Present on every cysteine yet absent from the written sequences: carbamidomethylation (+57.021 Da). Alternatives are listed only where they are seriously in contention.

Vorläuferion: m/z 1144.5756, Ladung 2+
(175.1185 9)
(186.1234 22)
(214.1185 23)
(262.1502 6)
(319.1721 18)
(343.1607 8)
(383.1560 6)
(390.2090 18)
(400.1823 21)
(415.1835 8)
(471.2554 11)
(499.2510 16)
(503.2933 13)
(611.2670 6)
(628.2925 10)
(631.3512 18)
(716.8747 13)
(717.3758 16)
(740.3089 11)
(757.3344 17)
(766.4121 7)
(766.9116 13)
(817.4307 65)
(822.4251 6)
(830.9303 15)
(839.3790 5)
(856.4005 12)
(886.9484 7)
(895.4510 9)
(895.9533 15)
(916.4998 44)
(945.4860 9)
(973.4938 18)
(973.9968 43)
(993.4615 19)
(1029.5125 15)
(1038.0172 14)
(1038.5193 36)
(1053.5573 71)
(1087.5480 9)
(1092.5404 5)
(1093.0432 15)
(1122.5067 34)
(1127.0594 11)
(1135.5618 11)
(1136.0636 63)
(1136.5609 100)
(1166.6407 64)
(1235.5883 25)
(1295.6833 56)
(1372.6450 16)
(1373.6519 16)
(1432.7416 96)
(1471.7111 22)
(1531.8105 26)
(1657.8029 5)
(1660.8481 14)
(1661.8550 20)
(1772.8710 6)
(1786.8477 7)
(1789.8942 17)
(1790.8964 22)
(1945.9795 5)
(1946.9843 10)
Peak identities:
1136.5609  precursor-NH3 2+ isotope
1432.7416  y12
1053.5573  y9
817.4307  y7
1166.6407  y10
1136.0636  precursor-NH3 2+
1295.6833  y11
916.4998  y8
1122.5067  b10
1531.8105  y13
1235.5883  b11
214.1185  b2
1471.7111  b13
1790.8964  y15 isotope
186.1234  a2
400.1823  b4
1661.8550  y14 isotope
993.4615  b9
973.4938  y17 2+
631.3512  y6
390.2090  y4
319.1721  y3
757.3344  b7
1789.8942  y15
1373.6519  b12 isotope
1372.6450  b12
717.3758  y12 2+ isotope
499.2510  b5
895.9533  y15 2+ isotope
830.9303  y14 2+
1029.5125  y18-NH3 2+
1038.0172  y18 2+
1660.8481  y14
503.2933  y5
716.8747  y12 2+
766.9116  y13 2+ isotope
856.4005  b8
740.3089  b7-NH3
1135.5618  precursor-H2O 2+
471.2554  a5
1946.9843  y17 isotope
628.2925  b6
175.1185  y1
895.4510  y15 2+
1087.5480  y19 2+
343.1607  b3
415.1835  internal EGVE
766.4121  y13 2+
383.1560  b4-NH3
611.2670  b6-NH3
1772.8710  y15-NH3
262.1502  y2
839.3790  b8-NH3
1657.8029  b14
1945.9795  y17
Peptide candidates:
* NVEGVEEVHELHVWQLAGSR (high, 99%)
Modified residues: none
Theoretical neutral mass: 2287.1345 Da
Precursor mass error: +0.9 ppm
Share of listed intensity explained: 90%
Cleavages seen: 19 of 19
Source protein: Proton-coupled zinc antiporter SLC30A1 (SLC30A1, Q9Y6M5)
Observed mass: 2287.137 Da
Order taken from the database: none

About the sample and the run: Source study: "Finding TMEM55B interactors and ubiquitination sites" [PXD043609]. The sample under study is from Homo sapiens. The sample: strain: U2OS; material: cells; genotype: overexpression of TMEM55B-GFP; extract: GFP immunoprecipitation, gel bands. Digest: trypsin. The fragmentation method was HCD, and the measurements were made on Orbitrap Fusion Lumos.